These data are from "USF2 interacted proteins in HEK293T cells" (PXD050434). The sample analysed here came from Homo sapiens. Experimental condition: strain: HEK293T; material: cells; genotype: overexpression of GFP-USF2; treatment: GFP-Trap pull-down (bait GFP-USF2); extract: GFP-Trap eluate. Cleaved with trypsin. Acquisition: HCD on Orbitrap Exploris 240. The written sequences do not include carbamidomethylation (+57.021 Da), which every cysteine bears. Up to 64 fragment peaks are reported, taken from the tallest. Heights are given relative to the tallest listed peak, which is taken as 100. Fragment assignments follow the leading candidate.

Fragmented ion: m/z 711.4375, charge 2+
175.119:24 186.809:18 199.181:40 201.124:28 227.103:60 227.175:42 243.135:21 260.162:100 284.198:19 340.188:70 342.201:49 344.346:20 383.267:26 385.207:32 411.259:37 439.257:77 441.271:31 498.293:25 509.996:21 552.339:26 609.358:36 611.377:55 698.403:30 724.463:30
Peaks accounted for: 260.162 -> y2, 698.403 -> y6, 227.175 -> b2, 342.201 -> b3, 441.271 -> b4, 611.377 -> b6, 724.463 -> b7, 243.135 -> y2-NH3, 199.181 -> a2, 227.103 -> internal PE, 284.198 -> internal IGL, 340.188 -> internal LPE, 383.267 -> internal VIGL, 385.207 -> internal DVIG, 439.257 -> internal PELV, 552.339 -> internal PELVI
Best match: LLDVIGLPELVIQ (confidence 98%)
Calculated monoisotopic mass: 1420.8541 Da
Precursor mass error: +4.4 ppm
Bonds covered: 6 of 12
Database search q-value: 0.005
Protein match: Nuclear pore complex protein Nup160 (NUP160, Q12769)
Position in protein: 969-981
Neutral mass: 1420.860 Da
Peptide ends: one end was not made by the enzyme